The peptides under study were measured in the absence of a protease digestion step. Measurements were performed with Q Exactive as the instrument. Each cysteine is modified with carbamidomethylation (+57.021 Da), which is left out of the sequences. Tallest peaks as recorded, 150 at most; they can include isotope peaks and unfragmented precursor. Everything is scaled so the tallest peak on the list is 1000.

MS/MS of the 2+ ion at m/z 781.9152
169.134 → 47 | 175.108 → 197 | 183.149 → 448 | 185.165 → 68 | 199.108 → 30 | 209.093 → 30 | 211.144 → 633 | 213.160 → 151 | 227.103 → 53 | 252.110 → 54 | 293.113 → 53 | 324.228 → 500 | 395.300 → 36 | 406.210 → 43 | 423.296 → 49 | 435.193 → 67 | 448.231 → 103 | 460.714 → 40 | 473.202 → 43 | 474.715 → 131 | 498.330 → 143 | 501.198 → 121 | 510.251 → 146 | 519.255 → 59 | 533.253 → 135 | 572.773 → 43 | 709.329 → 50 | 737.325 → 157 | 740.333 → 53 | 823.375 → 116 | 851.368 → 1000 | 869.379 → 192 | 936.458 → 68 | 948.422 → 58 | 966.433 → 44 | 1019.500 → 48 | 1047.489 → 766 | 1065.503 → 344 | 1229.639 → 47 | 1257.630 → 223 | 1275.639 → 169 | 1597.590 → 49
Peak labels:
175.108,y2
183.149,internal PL-CO
185.165,internal IV-CO
199.108,a2
209.093,b2-H2O
211.144,internal PL
213.160,internal IV
227.103,b2
252.110,internal HN
293.113,internal YE
324.228,internal PLI
423.296,internal VPLI
435.193,b7++
448.231,internal VHNP
474.715,b8-H2O++
498.330,y5
501.198,b4-H2O
533.253,b9++
572.773,b10-H2O++
737.325,b6-H2O
740.333,internal PYEVHN
851.368,b7-H2O
869.379,b7
948.422,b8-H2O
966.433,b8
1047.489,b9-H2O
1065.503,b9
1257.630,b11-H2O
1275.639,b11
Candidate: EPYEVHNPVPLIVG
Confidence: strong
Precursor error: +1.2 ppm
Cleavages seen: 6 of 13